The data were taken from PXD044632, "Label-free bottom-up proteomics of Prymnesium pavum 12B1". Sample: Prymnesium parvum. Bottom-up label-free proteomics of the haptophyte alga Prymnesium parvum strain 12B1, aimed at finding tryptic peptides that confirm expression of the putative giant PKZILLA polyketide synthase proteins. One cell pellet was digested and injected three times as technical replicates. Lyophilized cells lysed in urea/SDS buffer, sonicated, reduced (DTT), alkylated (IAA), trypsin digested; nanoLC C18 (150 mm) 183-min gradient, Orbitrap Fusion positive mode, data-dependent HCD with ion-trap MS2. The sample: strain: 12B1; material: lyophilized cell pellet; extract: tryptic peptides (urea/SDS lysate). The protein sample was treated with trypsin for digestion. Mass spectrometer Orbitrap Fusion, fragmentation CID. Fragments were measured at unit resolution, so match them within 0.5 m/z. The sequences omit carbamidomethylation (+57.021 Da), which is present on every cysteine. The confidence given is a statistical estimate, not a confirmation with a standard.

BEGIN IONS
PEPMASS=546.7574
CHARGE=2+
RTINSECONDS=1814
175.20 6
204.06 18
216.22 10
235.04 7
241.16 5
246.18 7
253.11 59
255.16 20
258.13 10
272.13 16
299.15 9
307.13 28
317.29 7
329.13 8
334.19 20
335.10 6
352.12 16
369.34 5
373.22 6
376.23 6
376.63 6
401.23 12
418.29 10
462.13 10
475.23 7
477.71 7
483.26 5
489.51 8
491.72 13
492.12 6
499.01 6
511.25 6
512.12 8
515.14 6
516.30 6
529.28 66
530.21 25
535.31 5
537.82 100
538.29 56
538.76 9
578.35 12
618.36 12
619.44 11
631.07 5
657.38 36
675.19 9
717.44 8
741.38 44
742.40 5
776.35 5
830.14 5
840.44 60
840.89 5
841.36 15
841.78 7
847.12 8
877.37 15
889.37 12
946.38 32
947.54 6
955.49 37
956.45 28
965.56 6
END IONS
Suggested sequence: HDVYCTLGK
ID confidence: near certain, 99%
Mods: only the fixed ones | Chemical formula: C47H73N13O15S | Precursor error: -6.2 ppm | Intensity explained: 51% | Backbone bonds with an ion: 8 of 8 | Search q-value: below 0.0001 | Observed mass: 1091.500 Da | Stretches of unproven order: none
Explained peaks:
| m/z | ion |
|---|---|
| 204.06 | y2 |
| 317.29 | y3 |
| 418.29 | y4 |
| 578.35 | y5 |
| 741.38 | y6 |
| 840.44 | y7 |
| 955.49 | y8 |
| 253.11 | b2 |
| 352.12 | b3 |
| 515.14 | b4 |
| 258.13 | b4 2+ |
| 675.19 | b5 |
| 776.35 | b6 |
| 889.37 | b7 |
| 946.38 | b8 |
| 299.15 | y3-H2O |
| 401.23 | y4-NH3 |
| 235.04 | b2-H2O |
| 334.19 | b3-H2O |
| 537.82 | precursor-H2O 2+ |
| 742.40 | y6 13C |
| 947.54 | b8 13C |
| 956.45 | y8 13C |